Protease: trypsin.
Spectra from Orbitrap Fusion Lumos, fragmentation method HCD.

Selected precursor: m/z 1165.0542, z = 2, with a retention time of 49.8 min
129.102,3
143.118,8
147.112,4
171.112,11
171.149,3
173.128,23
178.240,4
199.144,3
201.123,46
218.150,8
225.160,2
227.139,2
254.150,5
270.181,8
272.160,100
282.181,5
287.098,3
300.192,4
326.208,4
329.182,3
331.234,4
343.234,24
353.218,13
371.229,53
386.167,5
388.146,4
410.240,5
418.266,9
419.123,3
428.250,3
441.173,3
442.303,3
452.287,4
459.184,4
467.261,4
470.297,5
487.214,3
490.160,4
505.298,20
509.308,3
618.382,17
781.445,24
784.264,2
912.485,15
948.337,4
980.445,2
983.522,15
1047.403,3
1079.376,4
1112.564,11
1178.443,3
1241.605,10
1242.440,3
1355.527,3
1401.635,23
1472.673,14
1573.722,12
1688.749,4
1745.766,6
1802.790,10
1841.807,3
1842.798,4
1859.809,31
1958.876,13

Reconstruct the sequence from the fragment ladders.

Precursor m/z 1165.0542 at 2+ works out to 2328.094 Da neutral mass.

y series | from C-terminus | start H2O + H+ (19.018):
y1 147.112: +128.094 = K
y2 218.150: +71.038 = A
y3 331.234: +113.084 = L/I
y4 418.266: +87.032 = S
y5 505.298: +87.032 = S
y6 618.382: +113.084 = L/I
y7 781.445: +163.063 = Y
y8 912.485: +131.040 = M
y9 983.522: +71.037 = A
y10 1112.564: +129.042 = E
y11 1241.605: +129.041 = E
y12 1401.635: +160.030 = C(+57.02)
y13 1472.673: +71.038 = A
y14 1573.722: +101.049 = T
y15 1688.749: +115.027 = D
y16 1745.766: +57.017 = G
y17 1802.790: +57.024 = G
y18 1859.809: +57.019 = G
y19 1958.876: +99.067 = V
From the last y ion up to MH+: 370.23 = a gap (residues unknown)

Here is the b series, read from the N-terminus and starting from a proton (1.007):
b2 201.123: +200.116 = possibly L/I + S, or T + V (order not shown)
b3 272.160: +71.037 = A
b4 371.229: +99.069 = V
b5 470.297: +99.068 = V

Putting the steps together: [200.116]AVVGGGDTAC[Carbamidomethyl]EEAMYLSSLAK. This is not a full sequence. Leu and Ile weigh the same, so both are written L.

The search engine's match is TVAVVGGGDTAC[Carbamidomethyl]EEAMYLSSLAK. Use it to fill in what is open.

The gap of 200.116 is TV, calculated 200.116.
The whole peptide comes to 2328.098 Da, against 2328.094 measured.

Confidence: near certain, 99%
Peak identities:
147.112	y1
218.150	y2
331.234	y3
418.266	y4
505.298	y5
618.382	y6
781.445	y7
912.485	y8
983.522	y9
1112.564	y10
1241.605	y11
1401.635	y12
1472.673	y13
1573.722	y14
1688.749	y15
1745.766	y16
1802.790	y17
1859.809	y18
1958.876	y19
201.123	b2
272.160	b3
371.229	b4
470.297	b5
129.102	y1-H2O
1841.807	y18-H2O
1842.798	y18-NH3
254.150	b3-H2O
353.218	b4-H2O
452.287	b5-H2O
509.308	b6-H2O
173.128	a2
343.234	a4
442.303	a5
143.118	internal VA-CO
171.112	internal VA
171.149	internal VV-CO
199.144	internal VV
270.181	internal VAV
287.098	internal GGGD
419.123	internal C[Carbamidomethyl]EE
490.160	internal AC[Carbamidomethyl]EE